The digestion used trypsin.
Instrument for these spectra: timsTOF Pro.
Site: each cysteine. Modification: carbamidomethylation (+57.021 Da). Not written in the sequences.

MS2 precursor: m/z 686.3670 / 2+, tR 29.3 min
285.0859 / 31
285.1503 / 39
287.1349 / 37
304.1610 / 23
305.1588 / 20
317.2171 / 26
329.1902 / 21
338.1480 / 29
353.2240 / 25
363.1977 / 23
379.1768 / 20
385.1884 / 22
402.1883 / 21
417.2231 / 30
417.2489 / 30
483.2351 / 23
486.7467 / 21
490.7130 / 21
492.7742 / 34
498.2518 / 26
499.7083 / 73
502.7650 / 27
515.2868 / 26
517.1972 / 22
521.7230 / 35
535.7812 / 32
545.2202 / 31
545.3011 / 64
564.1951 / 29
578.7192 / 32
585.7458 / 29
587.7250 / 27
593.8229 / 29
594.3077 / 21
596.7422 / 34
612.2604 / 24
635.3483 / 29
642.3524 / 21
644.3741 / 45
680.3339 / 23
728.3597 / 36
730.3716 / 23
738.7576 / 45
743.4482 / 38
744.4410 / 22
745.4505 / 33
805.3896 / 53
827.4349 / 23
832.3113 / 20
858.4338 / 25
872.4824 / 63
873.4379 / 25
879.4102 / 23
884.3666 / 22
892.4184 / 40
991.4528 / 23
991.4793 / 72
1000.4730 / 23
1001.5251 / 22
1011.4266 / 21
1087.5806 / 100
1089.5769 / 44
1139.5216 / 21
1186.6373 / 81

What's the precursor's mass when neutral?
Neutral mass: 1370.719 Da; formula: (m/z − 1.00728) × 2.

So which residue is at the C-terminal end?
Arginine, i.e. R.

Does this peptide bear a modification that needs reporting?
Modifications to report: none.

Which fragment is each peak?
b3 = 285.1503 | y2-NH3 = 287.1349 | y2 = 304.1610 | y3 = 417.2489 | y9-NH3 2+ = 535.7812 | y4 = 545.3011 | y10 2+ = 593.8229 | b6-NH3 = 612.2604 | y5 = 644.3741 | b7 = 728.3597 | y6 = 743.4482 | b8 = 827.4349 | y7 = 872.4824 | y9 = 1087.5806 | y10 = 1186.6373

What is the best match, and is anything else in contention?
{"NAVSQEVVQIER": "very high"}

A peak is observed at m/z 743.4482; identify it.
Identity of m/z 743.4482: y6 - the last 6 residues (VVQIER), charge 1+.

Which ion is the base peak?
m/z 1087.5806 represents y9, namely the last 9 residues (SQEVVQIER), charge 1+.

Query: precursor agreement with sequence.
The error is +3.0 ppm, given a calculated m/z of 686.3650.